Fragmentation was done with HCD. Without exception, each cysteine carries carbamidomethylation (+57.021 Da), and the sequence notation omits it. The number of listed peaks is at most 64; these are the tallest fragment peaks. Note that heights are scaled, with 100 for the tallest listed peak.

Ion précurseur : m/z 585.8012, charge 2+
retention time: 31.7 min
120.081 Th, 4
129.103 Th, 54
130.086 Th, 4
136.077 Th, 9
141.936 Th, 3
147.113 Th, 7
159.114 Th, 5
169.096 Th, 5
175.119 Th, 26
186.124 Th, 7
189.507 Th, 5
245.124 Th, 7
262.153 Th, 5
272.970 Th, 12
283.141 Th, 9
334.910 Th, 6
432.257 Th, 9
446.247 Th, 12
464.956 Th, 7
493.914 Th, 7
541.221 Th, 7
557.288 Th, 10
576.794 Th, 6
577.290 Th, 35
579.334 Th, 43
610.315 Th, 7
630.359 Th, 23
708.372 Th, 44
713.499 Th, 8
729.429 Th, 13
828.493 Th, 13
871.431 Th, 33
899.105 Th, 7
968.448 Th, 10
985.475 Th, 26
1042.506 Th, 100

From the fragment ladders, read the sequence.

Precursor at m/z 585.8012 and 2+, hence neutral mass 1169.588 Da.

y ladder, starting at 19.018 for water plus a proton, read from the C-terminus:
y1 175.119: +156.101 = R
y2 262.153: +87.034 = S
y4 432.257: +170.104 = a gap that fits A + V, or G + L/I (order open)
y5 579.334: +147.077 = F
y6 708.372: +129.038 = E
y7 871.431: +163.059 = Y
y8 985.475: +114.044 = N
y9 1042.506: +57.031 = G
MH+ exceeds the last y ion by 128.09, corresponding to K

Reading, N- to C-terminus: KGNYEF[170.104 Da]SR (unresolved stretches are given as masses).

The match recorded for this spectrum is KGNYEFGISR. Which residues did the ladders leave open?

170.104: GI, 170.106 by calculation
The whole peptide comes to 1169.583 Da, against 1169.588 measured.

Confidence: 99%
Annotation: {"y1": 175.12, "y2": 262.15, "y4": 432.26, "y5": 579.33, "y6": 708.37, "y7": 871.43, "y8": 985.48, "y9": 1042.51, "b2": 186.12, "y2-NH3": 245.12, "y8-NH3": 968.45, "b2-NH3": 169.10, "b3-NH3": 283.14, "prec-H2O²⁺": 576.79, "prec-NH3²⁺": 577.29, "imm. F": 120.08, "imm. Y": 136.08}